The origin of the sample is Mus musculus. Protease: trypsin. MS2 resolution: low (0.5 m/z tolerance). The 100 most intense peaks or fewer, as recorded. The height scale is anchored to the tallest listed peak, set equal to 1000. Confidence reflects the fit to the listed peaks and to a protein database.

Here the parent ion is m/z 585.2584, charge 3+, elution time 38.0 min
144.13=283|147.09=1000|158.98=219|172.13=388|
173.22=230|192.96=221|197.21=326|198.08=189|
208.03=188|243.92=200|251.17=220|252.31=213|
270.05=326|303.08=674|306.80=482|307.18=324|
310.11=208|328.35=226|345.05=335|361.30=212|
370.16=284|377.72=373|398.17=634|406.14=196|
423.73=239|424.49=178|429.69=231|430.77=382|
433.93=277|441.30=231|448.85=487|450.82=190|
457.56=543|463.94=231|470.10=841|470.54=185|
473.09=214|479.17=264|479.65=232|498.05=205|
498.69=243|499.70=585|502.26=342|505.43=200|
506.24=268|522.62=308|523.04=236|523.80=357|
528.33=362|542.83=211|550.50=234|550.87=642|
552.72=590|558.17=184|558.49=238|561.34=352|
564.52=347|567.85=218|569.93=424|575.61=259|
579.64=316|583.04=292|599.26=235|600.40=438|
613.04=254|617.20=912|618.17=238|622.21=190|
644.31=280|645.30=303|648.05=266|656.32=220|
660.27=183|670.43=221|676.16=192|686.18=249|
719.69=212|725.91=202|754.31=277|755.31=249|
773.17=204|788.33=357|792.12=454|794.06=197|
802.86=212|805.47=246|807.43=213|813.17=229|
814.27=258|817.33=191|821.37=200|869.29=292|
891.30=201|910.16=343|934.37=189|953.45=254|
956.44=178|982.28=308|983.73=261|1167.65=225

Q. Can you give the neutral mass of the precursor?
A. The m/z less the proton mass (1.00728), all multiplied by 3, is 1752.753 Da.

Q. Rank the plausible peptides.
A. NGMM(ox)HGDKIHFYC(cam)K (confidence 0.90); NGM(ox)MHGDKIHFYC(cam)K (confidence 0.10)
Positional isomers that this scan does not fully resolve.

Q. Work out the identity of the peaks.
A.
ion	m/z
y1	147.09
b2	172.13
b3	303.08
y2	307.18
y5^2	377.72
y3	470.10
y7^2	498.69
y12^3	528.33
y4-H2O	599.26
y4	617.20
y4 isotope	618.17
y5	754.31
y12^2	792.12
b8-H2O	869.29
y9	1167.65

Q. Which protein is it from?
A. Beta-2-glycoprotein 1 (Apoh, Q01339), residues 288 to 301 (shared; other genes: 1).

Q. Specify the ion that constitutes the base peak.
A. The identity of the m/z 147.09 peak is y1: the last residue (K), charge 1+.